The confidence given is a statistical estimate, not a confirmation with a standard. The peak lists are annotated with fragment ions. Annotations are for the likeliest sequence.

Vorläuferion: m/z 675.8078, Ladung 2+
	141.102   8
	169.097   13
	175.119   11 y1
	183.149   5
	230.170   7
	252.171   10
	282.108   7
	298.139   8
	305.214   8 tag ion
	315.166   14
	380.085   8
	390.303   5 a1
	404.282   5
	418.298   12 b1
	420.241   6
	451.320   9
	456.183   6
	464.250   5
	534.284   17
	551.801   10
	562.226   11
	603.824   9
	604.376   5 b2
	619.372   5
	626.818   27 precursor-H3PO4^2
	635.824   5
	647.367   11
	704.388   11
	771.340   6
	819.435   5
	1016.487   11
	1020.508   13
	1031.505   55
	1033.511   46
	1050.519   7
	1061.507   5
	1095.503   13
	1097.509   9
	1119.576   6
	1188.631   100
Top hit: (tmtpro)-LWES(ph)M(ox)ER 0.90
Modifications: a TMTpro tag on the N-terminus, phosphorylation on S4 and oxidation on M5 | Chemical formula: C49[13C]7H89N12[15N]2O20PS | Calculated mass: 1349.6011 Da | Error: -0.1 ppm | Matched intensity: 13% | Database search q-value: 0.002

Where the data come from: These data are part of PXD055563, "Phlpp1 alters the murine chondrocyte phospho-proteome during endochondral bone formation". In terms of species, the sample is from Mus musculus. Experimental condition: material: chondrocytes; extract: phosphopeptide enriched (Fe-NTA); fraction: 07. Cleavage enzyme: trypsin. The instrument used was Orbitrap Fusion Lumos.